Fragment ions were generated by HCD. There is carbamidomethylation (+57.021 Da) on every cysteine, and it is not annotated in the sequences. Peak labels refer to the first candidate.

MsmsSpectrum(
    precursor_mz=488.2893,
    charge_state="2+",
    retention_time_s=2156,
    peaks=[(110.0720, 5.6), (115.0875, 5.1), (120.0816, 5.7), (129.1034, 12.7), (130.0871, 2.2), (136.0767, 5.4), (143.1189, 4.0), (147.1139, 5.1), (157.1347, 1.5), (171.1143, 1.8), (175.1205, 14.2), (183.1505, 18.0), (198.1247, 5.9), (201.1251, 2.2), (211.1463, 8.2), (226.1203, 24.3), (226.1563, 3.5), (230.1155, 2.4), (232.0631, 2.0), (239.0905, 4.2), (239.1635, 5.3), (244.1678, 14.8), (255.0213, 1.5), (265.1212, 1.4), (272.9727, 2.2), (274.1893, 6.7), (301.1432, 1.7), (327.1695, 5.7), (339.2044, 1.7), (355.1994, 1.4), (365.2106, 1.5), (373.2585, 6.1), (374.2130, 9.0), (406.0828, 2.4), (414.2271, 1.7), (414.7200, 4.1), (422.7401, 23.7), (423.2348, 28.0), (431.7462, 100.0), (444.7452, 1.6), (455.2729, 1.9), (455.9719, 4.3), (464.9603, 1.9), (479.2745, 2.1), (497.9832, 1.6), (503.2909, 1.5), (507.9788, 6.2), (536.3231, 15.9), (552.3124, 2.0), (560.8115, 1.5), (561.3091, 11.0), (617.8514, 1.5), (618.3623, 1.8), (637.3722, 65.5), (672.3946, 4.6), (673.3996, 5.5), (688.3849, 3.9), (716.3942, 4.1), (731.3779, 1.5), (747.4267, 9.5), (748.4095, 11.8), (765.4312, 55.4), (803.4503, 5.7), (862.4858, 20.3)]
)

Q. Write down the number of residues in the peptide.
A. Peptide length = 8 residues.

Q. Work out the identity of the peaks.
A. Imm-Y = 136.0767, y1 = 175.1205, a2 = 183.1505, internal-PQ-CO = 198.1247, b2 = 211.1463, internal-PQ = 226.1203, internal-QT = 230.1155, internal-TY = 265.1212, y2 = 274.1893, internal-PQT = 327.1695, b3 = 339.2044, y3 = 373.2585, y6-H2O²⁺ = 374.2130, y7-H2O²⁺ = 422.7401, y7-NH3²⁺ = 423.2348, y7²⁺ = 431.7462, y4 = 536.3231, y5 = 637.3722, y6-H2O = 747.4267, y6-NH3 = 748.4095, y6 = 765.4312, y7 = 862.4858

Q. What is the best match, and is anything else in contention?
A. LPQTYVVR
Certainty: 0.99

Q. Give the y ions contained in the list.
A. y1, y2, y3, y4, y5, y6 and y7.

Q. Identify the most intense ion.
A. m/z 431.7462 is assigned as y7²⁺, that is, the last 7 residues (PQTYVVR), charge 2+.